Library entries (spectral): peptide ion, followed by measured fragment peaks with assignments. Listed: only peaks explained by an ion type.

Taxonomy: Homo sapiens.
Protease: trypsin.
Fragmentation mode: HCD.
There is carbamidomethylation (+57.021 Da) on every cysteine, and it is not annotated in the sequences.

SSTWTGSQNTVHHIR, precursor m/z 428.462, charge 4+
110.072 19 Imm-H
147.077 30 a2
159.077 8 internal TG
159.092 41 Imm-W
175.072 20 b2
175.119 32 y1
198.088 10 internal SQ-H2O
213.135 8 y3 2+
216.098 15 internal SQ
258.110 15 b3-H2O
260.141 28 internal TW-CO
270.123 6 internal TW-H2O
273.121 6 internal GSQ
281.665 35 y4 2+
288.135 22 internal TW
288.203 29 y2
331.199 11 y5 2+
381.723 18 y6 2+
408.236 6 y3-NH3
425.263 77 y3
430.232 24 y7-NH3 2+
438.744 54 y7 2+
493.769 25 y8-H2O 2+
494.262 82 y8-NH3 2+
502.774 19 y8 2+
537.285 16 y9-H2O 2+
546.292 36 y9 2+
562.323 100 y4
565.796 28 y10-H2O 2+
574.801 53 y10 2+
616.320 28 y11-H2O 2+
625.325 30 y11 2+
661.391 30 y5
762.439 20 y6
876.481 25 y7
Estimated confidence: confident, 99%